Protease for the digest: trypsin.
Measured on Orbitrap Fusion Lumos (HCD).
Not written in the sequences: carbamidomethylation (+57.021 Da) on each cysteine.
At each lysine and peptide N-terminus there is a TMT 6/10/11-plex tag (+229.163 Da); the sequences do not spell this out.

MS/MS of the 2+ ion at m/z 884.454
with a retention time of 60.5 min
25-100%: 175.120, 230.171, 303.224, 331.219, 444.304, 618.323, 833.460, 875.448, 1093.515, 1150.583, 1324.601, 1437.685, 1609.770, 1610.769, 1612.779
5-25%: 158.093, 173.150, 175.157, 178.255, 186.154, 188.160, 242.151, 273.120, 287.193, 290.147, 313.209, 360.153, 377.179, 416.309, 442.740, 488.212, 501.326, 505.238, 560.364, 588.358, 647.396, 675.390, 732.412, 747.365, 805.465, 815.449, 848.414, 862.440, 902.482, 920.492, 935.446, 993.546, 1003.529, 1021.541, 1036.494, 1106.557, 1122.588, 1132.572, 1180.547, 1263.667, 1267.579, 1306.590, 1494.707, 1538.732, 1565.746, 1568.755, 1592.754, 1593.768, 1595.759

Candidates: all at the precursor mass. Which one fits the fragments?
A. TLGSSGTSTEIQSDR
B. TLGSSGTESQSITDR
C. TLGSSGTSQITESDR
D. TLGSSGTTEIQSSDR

Result: A, TLGSSGTSTEIQSDR. Matched b and y ion counts: 25 for A, 17 for B, 20 for C and 18 for D.

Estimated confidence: near certain, 99%
Explained peaks: y(1) (175.12); y(2) (290.15); y(3) (377.18); y(4) (505.24); y(5) (618.32); y(6) (747.37); y(7) (848.41); y(8) (935.45); y(9) (1036.49); y(10) (1093.52); y(11) (1180.55); y(12) (1267.58); y(13) (1324.60); y(14) (1437.69); b(1) (331.22); b(2) (444.30); b(3) (501.33); b(4) (588.36); b(5) (675.39); b(6) (732.41); b(7) (833.46); b(8) (920.49); b(9) (1021.54); b(10) (1150.58); b(11) (1263.67); y(1)-NH3 (158.09); y(2)-NH3 (273.12); y(3)-NH3 (360.15); y(4)-NH3 (488.21); y(13)-H2O (1306.59); b(7)-H2O (815.45); b(8)-H2O (902.48); b(9)-H2O (1003.53); b(10)-H2O (1132.57); a(1) (303.22); a(2) (416.31); a(4) (560.36); a(5) (647.40); a(7) (805.47); a(9) (993.55); a(10) (1122.59); prec-H2O++ (875.45); IQ internal (242.15); whole tag (230.17)